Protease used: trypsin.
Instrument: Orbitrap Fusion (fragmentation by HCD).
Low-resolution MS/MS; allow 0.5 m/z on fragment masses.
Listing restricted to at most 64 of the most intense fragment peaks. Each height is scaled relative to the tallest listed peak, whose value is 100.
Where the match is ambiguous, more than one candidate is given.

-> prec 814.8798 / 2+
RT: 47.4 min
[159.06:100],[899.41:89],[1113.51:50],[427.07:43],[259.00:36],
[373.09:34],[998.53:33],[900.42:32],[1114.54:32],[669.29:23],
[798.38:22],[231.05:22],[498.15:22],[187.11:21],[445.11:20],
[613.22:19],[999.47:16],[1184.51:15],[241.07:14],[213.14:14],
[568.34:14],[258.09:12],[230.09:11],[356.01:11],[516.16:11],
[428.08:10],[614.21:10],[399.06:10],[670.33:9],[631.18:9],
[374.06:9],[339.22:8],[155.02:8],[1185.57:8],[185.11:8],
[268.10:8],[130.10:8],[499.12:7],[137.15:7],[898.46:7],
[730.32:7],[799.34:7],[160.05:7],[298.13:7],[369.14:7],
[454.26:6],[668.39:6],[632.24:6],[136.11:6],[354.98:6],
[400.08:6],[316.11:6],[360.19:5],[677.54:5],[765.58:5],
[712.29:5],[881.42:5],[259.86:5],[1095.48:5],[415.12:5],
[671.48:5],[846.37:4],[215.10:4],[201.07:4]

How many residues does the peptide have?
It contains 14 residues.

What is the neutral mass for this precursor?
From (m/z − 1.00728) × 2 we get 1627.745 Da.

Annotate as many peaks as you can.
155.02 y1 | 268.10 y2 | 339.22 y3 | 454.26 y4 | 568.34 y5 | 669.29 y6 | 798.38 y7 | 899.41 y8 | 998.53 y9 | 1113.51 y10 | 1184.51 y11 | 259.00 b2 | 445.11 b3 | 516.16 b4 | 631.18 b5 | 730.32 b6 | 137.15 y1-H2O | 881.42 y8-H2O | 1095.48 y10-H2O | 241.07 b2-H2O | 427.07 b3-H2O | 498.15 b4-H2O | 613.22 b5-H2O | 712.29 b6-H2O | 231.05 a2 | 159.06 Imm-W | 428.08 b3-H2O isotope | 670.33 y6 isotope | 799.34 y7 isotope | 900.42 y8 isotope | 999.47 y9 isotope | 1114.54 y10 isotope | 1185.57 y11 isotope

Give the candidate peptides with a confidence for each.
EEWADVTETNDALK(+8.01)
Chance of being right: 0.99
Alternatives: none

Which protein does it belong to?
Synaptobrevin homolog YKT6 (YKT6, P36015), residues 108 to 121.

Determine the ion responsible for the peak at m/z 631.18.
It is b5 at m/z 631.18: the first 5 residues (EEWAD), charge 1+.